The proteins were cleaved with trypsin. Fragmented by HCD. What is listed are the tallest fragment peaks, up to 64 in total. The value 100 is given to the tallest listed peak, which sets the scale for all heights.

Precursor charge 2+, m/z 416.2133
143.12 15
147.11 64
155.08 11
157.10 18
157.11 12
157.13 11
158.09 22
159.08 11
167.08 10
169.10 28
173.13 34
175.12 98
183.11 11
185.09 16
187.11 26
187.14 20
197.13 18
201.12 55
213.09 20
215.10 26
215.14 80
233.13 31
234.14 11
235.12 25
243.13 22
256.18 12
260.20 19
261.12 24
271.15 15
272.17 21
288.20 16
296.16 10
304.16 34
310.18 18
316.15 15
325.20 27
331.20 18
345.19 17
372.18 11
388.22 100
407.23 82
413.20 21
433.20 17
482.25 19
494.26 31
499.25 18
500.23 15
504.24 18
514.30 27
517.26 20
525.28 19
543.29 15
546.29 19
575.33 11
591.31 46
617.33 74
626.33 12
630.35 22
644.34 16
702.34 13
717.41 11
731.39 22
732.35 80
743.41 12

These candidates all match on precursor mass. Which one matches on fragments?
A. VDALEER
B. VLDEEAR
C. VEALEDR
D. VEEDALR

It's A: VDALEER.

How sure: near certain
Fragment matches: 157.11 is y1-H2O; 158.09 is y1-NH3; 175.12 is y1; 187.11 is a2; 215.10 is b2; 304.16 is y2; 372.18 is LEE internal; 433.20 is y3; 546.29 is y4; 617.33 is y5; 732.35 is y6